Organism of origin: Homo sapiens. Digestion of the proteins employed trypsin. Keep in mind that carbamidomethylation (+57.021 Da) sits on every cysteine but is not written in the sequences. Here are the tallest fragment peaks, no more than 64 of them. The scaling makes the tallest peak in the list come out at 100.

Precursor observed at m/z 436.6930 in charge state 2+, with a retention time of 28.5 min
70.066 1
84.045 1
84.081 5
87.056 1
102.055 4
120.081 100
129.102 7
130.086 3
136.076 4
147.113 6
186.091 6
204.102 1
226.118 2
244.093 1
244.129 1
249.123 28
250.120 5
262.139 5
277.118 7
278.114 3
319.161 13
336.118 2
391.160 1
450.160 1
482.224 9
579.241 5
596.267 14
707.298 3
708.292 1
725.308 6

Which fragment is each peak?
y1 at 147.113, y2 at 262.139, y3 at 319.161, y4 at 482.224, y5 at 596.267, y6 at 725.308, b2 at 277.118, b3 at 391.160, y1-H2O at 129.102, y1-NH3 at 130.086, y2-H2O at 244.129, y5-NH3 at 579.241, y6-H2O at 707.298, a2 at 249.123, int(EN) at 244.093, int(NY-CO) at 250.120, int(NY) at 278.114, int(YGD) at 336.118, int(NYGD) at 450.160, imm(E-H2O) at 84.045, imm(K-NH3) at 84.081, imm(N) at 87.056, imm(E) at 102.055, imm(F) at 120.081, imm(Y) at 136.076

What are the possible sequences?
FENYGDK
Match confidence: high